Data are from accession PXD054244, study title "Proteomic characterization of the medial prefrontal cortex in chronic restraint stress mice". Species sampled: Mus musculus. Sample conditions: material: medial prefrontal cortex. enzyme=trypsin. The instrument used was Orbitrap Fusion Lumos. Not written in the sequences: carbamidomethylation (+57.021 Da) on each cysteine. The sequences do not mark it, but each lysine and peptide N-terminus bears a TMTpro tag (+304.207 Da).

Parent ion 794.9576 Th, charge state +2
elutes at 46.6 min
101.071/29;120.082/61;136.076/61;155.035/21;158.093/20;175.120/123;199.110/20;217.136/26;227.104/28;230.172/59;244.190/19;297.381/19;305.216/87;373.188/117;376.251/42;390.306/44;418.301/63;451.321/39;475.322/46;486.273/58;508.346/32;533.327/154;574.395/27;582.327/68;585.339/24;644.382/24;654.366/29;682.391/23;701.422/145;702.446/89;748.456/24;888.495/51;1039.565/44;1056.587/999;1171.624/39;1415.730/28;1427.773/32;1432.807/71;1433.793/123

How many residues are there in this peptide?
Number of residues: 11.

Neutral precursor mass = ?
Subtract 1.00728 from the m/z and multiply the result by 2: 1587.901 Da.

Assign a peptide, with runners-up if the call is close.
* IDPAPFQLVER: 0.99

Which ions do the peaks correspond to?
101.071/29 imm Q;120.082/61 imm F;136.076/61 unknown;155.035/21 unknown;158.093/20 y1-NH3;175.120/123 y1;199.110/20 unknown;217.136/26 unknown;227.104/28 unknown;230.172/59 unknown;244.190/19 unknown;297.381/19 unknown;305.216/87 cleaved tag;373.188/117 internal PFQ;376.251/42 unknown;390.306/44 a1;418.301/63 b1;451.321/39 unknown;475.322/46 unknown;486.273/58 internal PFQL;508.346/32 unknown;533.327/154 b2;574.395/27 unknown;582.327/68 unknown;585.339/24 internal PFQLV;644.382/24 y5;654.366/29 internal PAPFQL;682.391/23 unknown;701.422/145 b4;702.446/89 unknown;748.456/24 unknown;888.495/51 y7;1039.565/44 y9-NH3;1056.587/999 y9;1171.624/39 y10;1415.730/28 unknown;1427.773/32 unknown;1432.807/71 unknown;1433.793/123 unknown

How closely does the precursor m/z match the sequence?
Using the theoretical m/z of 794.9545, one obtains an error of +3.8 ppm.

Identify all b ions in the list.
b1, b2 and b4.

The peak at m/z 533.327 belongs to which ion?
m/z 533.327 is due to b2, that is, the first 2 residues (ID), charge 1+.

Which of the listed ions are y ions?
y1, y5, y7, y9 and y10.